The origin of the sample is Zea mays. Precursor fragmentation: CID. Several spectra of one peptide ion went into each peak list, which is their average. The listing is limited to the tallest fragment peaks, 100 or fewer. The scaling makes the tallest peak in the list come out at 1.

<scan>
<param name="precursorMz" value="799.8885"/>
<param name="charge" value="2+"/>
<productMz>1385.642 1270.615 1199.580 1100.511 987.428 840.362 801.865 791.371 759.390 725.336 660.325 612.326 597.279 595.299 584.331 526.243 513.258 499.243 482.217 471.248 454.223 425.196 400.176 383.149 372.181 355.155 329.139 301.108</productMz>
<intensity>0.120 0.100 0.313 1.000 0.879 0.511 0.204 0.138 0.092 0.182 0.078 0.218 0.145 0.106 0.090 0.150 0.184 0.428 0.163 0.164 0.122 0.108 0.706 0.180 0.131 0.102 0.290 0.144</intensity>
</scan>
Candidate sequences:
1. VNN[Deamidated]AVLFDQATYDK: 65%
2. VN[Deamidated]NAVLFDQATYDK: 30%
Positional isomers that this scan does not fully resolve.
Matched peaks, taking the likeliest candidate: 425.196 [y3], 526.243 [y4], 597.279 [y5], 725.336 [y6], 840.362 [y7], 987.428 [y8], 1100.511 [y9], 1199.580 [y10], 1270.615 [y11], 1385.642 [y12], 329.139 [b3], 400.176 [b4], 499.243 [b5], 612.326 [b6], 759.390 [b7], 383.149 [b4-NH3], 482.217 [b5-NH3], 595.299 [b6-NH3], 372.181 [a4], 471.248 [a5], 584.331 [a6], 791.371 [precursor-NH3++], 301.108 [NN[Deamidated]A internal]